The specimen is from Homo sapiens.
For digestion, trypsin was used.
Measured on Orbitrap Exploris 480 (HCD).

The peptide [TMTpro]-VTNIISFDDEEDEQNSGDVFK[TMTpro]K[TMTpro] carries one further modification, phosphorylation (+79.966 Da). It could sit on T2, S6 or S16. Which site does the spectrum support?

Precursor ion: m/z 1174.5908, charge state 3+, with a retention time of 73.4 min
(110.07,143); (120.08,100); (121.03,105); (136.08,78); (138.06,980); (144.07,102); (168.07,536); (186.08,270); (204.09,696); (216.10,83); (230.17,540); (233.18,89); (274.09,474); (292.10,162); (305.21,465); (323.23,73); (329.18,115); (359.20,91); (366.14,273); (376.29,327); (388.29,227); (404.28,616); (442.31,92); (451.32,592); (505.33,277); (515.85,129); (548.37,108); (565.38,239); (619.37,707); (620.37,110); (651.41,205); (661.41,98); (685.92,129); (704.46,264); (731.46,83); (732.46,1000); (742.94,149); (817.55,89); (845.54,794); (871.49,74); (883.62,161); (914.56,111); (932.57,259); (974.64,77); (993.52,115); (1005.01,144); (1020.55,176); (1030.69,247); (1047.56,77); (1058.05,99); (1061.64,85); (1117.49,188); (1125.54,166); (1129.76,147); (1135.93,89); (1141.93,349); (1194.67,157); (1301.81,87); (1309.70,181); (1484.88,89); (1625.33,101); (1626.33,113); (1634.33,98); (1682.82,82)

A fit to b_6 at 932.57, b_8 at 1194.67 and b_9 at 1309.70 is obtained with S16 and not with S6. b_3 at 619.37, b_4 at 732.46 and b_5 at 845.54 can be matched with the modification on S16, but not with it on T2. Answer: S16 ([TMTpro]-VTNIISFDDEEDEQNS[Phospho]GDVFK[TMTpro]K[TMTpro]).

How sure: 0.99
Annotated peaks:
| m/z | ion |
|---|---|
| 120.08 | Imm-F |
| 216.10 | internal-TN |
| 305.21 | whole tag |
| 329.18 | internal-TNI |
| 376.29 | a_1 |
| 404.28 | b_1 |
| 442.31 | y_2^2+ |
| 451.32 | y_1 |
| 505.33 | b_2 |
| 515.85 | y_3^2+ |
| 565.38 | y_4^2+ |
| 619.37 | b_3 |
| 651.41 | y_6^2+ |
| 685.92 | y_7-H3PO4^2+ |
| 704.46 | a_4 |
| 732.46 | b_4 |
| 742.94 | y_8-H3PO4^2+ |
| 817.55 | a_5 |
| 845.54 | b_5 |
| 871.49 | y_10-H3PO4^2+ |
| 883.62 | y_2 |
| 914.56 | b_6-H2O |
| 932.57 | b_6 |
| 993.52 | y_12-H3PO4^2+ |
| 1030.69 | y_3 |
| 1058.05 | y_13-H3PO4^2+ |
| 1061.64 | b_7-H2O |
| 1129.76 | y_4 |
| 1141.93 | parent-H3PO4^3+ |
| 1194.67 | b_8 |
| 1301.81 | y_6 |
| 1309.70 | b_9 |
| 1484.88 | y_8-H3PO4 |